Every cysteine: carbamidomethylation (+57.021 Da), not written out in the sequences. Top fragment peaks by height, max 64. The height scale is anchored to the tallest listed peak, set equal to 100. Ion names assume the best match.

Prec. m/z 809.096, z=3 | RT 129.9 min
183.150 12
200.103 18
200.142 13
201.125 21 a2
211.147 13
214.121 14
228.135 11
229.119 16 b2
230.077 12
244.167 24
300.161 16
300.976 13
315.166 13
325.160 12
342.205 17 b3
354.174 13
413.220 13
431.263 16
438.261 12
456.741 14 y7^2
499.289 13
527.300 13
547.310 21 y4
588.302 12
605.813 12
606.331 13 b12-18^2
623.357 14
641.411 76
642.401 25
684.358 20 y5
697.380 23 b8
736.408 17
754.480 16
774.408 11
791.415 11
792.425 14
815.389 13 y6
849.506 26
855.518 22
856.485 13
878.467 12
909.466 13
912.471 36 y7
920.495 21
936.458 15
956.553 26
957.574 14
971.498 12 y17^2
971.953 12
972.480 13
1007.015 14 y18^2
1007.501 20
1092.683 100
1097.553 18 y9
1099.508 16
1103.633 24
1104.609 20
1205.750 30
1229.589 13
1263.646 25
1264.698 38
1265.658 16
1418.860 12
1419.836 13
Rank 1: LDLAAAAAHTFFVANPMHLQMR
Estimated confidence: fairly confident
Other candidates: none close
PTMs: none | Calculated mass: 2424.2195 Da | Intensity explained: 20% | Bond coverage: 10 of 21 | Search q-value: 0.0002 | Species: Homo sapiens | Observed mass: 2424.266 Da

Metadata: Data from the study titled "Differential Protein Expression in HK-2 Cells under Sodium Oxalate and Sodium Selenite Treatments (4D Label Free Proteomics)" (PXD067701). Taxonomy: Homo sapiens. Conditions of this sample: strain: HK-2; material: cells. The protein sample was treated with trypsin for digestion. Instrument = Q Exactive; fragmentation = HCD.